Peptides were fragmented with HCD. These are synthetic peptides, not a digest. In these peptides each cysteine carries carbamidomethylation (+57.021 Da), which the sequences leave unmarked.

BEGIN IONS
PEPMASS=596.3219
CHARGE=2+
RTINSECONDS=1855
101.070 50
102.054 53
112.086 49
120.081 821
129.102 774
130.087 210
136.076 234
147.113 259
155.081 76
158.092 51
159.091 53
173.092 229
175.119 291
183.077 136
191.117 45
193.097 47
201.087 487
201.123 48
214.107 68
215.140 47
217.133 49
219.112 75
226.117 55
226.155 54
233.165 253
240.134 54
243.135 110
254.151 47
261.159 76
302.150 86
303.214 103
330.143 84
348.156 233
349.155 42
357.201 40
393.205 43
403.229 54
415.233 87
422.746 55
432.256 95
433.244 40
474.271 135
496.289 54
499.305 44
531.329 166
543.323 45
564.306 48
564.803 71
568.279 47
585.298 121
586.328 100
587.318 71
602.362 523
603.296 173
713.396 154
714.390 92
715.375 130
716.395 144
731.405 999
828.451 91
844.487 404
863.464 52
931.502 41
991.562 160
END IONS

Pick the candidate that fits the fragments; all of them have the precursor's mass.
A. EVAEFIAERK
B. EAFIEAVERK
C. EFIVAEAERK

Choice B, EAFIEAVERK. Matched b and y ions per candidate: 3 for A, 11 for B and 3 for C.

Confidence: high, 99%
Ions assigned: 147.113 -> y1 +K; 303.214 -> y2 +R; 432.256 -> y3 +E; 531.329 -> y4 +V; 602.362 -> y5 +A; 731.405 -> y6 +E; 844.487 -> y7 +I; 422.746 -> y7 2+; 991.562 -> y8 +F; 201.087 -> b2 +EA; 348.156 -> b3 +F; 129.102 -> y1-H2O; 130.087 -> y1-NH3; 415.233 -> y3-NH3; 713.396 -> y6-H2O; 357.201 -> y6-H2O 2+; 183.077 -> b2-H2O; 330.143 -> b3-H2O; 102.054 -> a1; 173.092 -> a2; 587.318 -> prec-H2O 2+; 191.117 -> internal-AF-CO; 215.140 -> internal-IE-CO; 219.112 -> internal-AF; 233.165 -> internal-FI-CO; 243.135 -> internal-IE; 261.159 -> internal-FI; 112.086 -> R-NH3 immonium; 120.081 -> F immonium